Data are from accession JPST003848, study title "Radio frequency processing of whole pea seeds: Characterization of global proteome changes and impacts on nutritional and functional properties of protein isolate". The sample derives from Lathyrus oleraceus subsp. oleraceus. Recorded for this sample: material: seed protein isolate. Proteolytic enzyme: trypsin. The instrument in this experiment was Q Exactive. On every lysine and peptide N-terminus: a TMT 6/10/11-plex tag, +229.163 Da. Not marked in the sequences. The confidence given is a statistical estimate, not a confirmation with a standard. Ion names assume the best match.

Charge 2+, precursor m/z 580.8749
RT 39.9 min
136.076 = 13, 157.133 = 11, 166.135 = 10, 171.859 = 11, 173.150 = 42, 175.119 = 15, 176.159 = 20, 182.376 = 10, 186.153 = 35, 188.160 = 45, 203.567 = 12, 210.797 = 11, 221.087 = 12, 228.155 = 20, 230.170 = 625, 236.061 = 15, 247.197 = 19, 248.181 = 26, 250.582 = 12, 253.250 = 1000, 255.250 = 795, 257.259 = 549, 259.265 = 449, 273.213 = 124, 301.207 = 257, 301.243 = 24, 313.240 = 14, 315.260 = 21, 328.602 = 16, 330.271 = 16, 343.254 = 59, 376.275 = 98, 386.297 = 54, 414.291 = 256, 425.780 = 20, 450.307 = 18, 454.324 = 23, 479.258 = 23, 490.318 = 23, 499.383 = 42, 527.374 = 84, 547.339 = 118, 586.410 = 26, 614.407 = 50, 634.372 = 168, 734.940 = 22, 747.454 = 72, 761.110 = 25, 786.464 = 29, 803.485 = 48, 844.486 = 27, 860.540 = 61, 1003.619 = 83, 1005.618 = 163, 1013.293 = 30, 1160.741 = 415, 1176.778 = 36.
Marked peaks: 230.170 (intact tag) | 273.213 (a1) | 301.207 (b1) | 376.275 (y1) | 386.297 (a2) | 414.291 (b2) | 490.318 (y2) | 499.383 (a3) | 527.374 (b3) | 547.339 (y3) | 586.410 (a4) | 614.407 (b4) | 634.372 (y4) | 747.454 (y5) | 860.540 (y6) | 1160.741 (prec)
Sequence: ALLSGNK
Probability: 99%
Mods: only the fixed ones; Chemical formula: C46[13C]8H95N11[15N]2O14; Precursor mass error: +1.9 ppm; Matched intensity: 39%; Backbone bonds with an ion: 6 of 6; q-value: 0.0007; Protein match: Leucine-rich repeat-containing N-terminal plant-type domain-containing protein (KIW84_057927, A0A9D4X4H5); Location: 212-218; Order not fixed by the main ion series: none